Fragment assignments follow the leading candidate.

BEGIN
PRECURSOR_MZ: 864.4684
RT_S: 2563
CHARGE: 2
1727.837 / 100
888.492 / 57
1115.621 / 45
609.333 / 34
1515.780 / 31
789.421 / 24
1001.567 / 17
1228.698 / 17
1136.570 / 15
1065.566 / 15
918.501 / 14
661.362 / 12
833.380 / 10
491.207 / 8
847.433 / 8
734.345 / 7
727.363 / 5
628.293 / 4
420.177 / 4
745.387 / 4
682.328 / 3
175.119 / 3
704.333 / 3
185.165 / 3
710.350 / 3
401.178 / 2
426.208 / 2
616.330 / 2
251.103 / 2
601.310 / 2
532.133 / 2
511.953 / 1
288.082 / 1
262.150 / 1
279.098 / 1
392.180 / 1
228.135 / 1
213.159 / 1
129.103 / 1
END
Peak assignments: y1 at 175.119, a2 at 185.165, b2 at 213.159, int LN at 228.135, int DGD at 288.082, y6 at 661.362, b7 at 727.363, y7 at 789.421, y8 at 888.492, y9 at 1001.567, y10 at 1115.621, y11 at 1228.698, y14 at 1515.780
Assignment: LVDGDLNIVQSNTIAR, secure
Elemental formula: C73H126N22O26
Theoretical neutral mass: 1726.9214 Da
Precursor mass error: +0.5 ppm
Explained intensity: 47%
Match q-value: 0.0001
Measured neutral mass: 1726.922 Da
Order taken from the database: L1-V2, D3-D5, S11-A15

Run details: Biological source: Chlamydomonas reinhardtii. Experimental condition: material: cells, membrane-enriched pellet; treatment: control (UV-B blocked); time: 16 h; medium: High Salt Medium. Digestion enzyme: trypsin. Which instrument? Q Exactive HF.